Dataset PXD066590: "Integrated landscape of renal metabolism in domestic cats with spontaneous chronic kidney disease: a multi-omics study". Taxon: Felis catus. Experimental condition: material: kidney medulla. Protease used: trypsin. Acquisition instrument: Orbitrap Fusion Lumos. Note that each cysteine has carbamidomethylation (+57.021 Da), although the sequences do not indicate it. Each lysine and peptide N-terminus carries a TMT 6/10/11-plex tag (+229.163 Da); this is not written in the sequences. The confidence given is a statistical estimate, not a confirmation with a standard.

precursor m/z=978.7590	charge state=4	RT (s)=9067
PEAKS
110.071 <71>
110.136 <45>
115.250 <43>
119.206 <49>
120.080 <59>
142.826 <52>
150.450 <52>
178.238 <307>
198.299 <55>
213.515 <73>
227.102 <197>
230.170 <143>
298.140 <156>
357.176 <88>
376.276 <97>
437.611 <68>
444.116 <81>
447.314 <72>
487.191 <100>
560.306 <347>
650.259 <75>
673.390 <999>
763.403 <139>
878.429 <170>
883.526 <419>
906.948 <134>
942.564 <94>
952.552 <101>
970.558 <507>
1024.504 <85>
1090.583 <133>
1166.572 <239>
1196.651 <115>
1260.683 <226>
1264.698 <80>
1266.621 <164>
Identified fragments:
y1	376.276
y4	763.403
y5	878.429
y7	1090.583
y9	1260.683
y13²⁺	906.948
y18²⁺	1166.572
y20²⁺	1266.621
b3	560.306
b4	673.390
b6	883.526
b7	970.558
b9	1196.651
b7-H2O	952.552
a7	942.564
int(PE)	227.102
int(PEA)	298.140
int(GEVA)	357.176
int(AYHD)	487.191
imm. H	110.071
whole tag	230.170
Proposed sequence: CGLLPISPEALSLGEVAYHDYHGILVDEEEK, high
Bonds covered: 13 of 30
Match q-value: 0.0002
From protein: Class II aldolase/adducin N-terminal domain-containing protein (ADD1, A0ABI7ZVS1)
Taxon: Felis catus